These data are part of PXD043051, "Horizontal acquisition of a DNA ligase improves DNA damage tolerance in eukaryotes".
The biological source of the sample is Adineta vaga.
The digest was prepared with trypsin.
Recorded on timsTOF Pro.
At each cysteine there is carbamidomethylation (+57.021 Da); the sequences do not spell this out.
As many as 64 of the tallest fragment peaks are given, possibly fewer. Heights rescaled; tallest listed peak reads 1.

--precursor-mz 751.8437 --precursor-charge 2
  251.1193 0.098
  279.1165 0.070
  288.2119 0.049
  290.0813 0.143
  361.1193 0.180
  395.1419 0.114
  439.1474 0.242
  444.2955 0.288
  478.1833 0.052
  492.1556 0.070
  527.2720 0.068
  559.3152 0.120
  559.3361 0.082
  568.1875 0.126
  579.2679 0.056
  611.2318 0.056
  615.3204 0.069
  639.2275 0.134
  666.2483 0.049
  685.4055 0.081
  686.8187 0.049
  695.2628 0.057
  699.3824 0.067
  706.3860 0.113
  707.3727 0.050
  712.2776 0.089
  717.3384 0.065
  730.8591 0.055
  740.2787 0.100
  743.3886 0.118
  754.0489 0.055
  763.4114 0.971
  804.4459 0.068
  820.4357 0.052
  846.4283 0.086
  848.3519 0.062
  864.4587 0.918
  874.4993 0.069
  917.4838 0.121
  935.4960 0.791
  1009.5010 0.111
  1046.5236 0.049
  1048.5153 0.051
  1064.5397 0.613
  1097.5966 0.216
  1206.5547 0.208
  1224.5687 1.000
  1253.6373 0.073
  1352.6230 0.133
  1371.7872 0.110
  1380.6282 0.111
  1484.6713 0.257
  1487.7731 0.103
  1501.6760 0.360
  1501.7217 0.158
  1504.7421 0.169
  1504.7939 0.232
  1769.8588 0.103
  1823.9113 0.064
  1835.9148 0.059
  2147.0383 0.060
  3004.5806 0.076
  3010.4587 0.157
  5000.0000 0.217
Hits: {"MFCEATGFDGVIR": 0.99}
PTMs: only the fixed ones
Theoretical neutral mass: 1501.6694 Da
Matched intensity: 60%
Bond coverage: 8 of 12
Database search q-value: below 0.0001
Neutral mass: 1501.673 Da
Order not shown by the fragments: M1-F2, G10-R13
Explained peaks:
  251.1193 a2+
  279.1165 b2+
  290.0813 int(CE)
  361.1193 int(CEA)
  439.1474 b3+
  444.2955 y4+
  559.3152 y5+
  568.1875 b4+
  611.2318 a5+
  639.2275 b5+
  706.3860 y6+
  712.2776 a6+
  740.2787 b6+
  763.4114 y7+
  864.4587 y8+
  917.4838 y9-H2O+
  935.4960 y9+
  1046.5236 y10-H2O+
  1064.5397 y10+
  1206.5547 y11-H2O+
  1224.5687 y11+